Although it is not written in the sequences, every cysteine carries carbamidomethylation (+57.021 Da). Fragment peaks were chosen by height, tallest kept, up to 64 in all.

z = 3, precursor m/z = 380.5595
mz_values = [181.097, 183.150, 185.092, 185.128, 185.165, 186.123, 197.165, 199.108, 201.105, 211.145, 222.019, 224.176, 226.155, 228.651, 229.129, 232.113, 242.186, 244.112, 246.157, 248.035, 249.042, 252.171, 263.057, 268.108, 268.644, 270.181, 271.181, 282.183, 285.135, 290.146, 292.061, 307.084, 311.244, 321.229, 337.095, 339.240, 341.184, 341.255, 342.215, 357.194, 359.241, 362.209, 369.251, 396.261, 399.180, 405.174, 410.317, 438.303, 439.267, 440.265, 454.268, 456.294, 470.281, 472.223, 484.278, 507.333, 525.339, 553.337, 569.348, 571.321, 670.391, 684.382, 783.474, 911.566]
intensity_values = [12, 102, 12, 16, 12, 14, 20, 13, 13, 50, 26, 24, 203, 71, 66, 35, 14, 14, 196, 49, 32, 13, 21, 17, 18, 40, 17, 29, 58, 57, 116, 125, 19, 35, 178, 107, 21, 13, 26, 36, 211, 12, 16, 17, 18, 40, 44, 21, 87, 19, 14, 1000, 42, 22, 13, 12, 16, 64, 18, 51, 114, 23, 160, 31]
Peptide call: MPKIVDPLAR (very high, 99%)
Modifications: none | Chemical formula: C51H90N14O13S | Precursor mass error: +3.0 ppm | Intensity explained: 69% | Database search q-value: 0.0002 | Protein match: Inactive rhomboid protein 2 (RHBDF2, Q6PJF5) | Location: 183-192 | Organism: Homo sapiens | Observed mass: 1138.657 Da | Residues whose order the peaks leave open: M1-P2, A9-R10
Matched peaks:
  183.150 int. PL-28
  185.128 int. LA
  201.105 a2
  211.145 int. PL
  226.155 int. PK
  228.651 y4^2+
  229.129 y2-17
  242.186 int. KI
  246.157 y2
  282.183 int. PLA
  339.240 int. PKI
  341.255 int. KIV
  342.215 y3-17
  357.194 b3
  359.241 y3
  439.267 y4-17
  456.294 y4
  470.281 b4
  553.337 int. PKIVD
  569.348 b5
  571.321 y5
  670.391 y6
  684.382 b6
  783.474 y7
  911.566 y8

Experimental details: This one is from Homo sapiens. Sample details: material: cells (anti-HA immunoprecipitate); genotype: HA-iRhom2 wild type; treatment: KRAS G12V expression; medium: DMEM high glucose with 10% FBS; extract: anti-HA pull-down, on-bead tryptic digest. Protease used: trypsin. The peptide ions were fragmented by HCD; the mass spectrometer was Q Exactive.